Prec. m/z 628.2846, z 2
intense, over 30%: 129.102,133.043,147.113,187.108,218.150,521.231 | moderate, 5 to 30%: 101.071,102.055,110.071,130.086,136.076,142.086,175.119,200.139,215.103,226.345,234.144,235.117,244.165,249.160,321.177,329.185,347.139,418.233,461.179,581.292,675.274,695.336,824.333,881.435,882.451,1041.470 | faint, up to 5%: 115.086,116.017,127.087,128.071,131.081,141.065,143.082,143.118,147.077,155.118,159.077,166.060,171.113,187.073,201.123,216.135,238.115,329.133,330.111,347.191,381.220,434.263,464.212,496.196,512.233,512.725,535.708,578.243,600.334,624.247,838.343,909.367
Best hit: DVC(cam)K(cm)NYAEAK (confidence 75%); anything else (confidence 25%)
Observed mass: 1254.555 Da
Peak identities:
- 187.108: a2
- 147.113: y1
- 129.102: y1-H2O
- 218.150: y2
- 133.043: C(cam) immonium
- 521.231: y8^2+
- 1041.470: y8
- 695.336: y6
- 130.086: y1-NH3
- 881.435: y7
- 102.055: E immonium
- 136.076: Y immonium
- 215.103: b2
- 347.139: a3
- 418.233: y4
- 581.292: y5
- 461.179: int(C(cam)K(cm)N)
- 200.139: y2-H2O
- 329.185: y3-H2O
- 675.274: b5
- 909.367: b7
- 347.191: y3
- 838.343: b6
- 464.212: int(K(cm)NY)
- 201.123: y2-NH3
- 512.725: y8-NH3^2+
- 624.247: int(C(cam)K(cm)NY)
- 329.133: b5-H2O^2+
- 512.233: y8-H2O^2+

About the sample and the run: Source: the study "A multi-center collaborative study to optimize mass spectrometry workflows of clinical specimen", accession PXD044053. The sample is from Homo sapiens. Peptides were produced with trypsin as the protease. Fragmentation = HCD.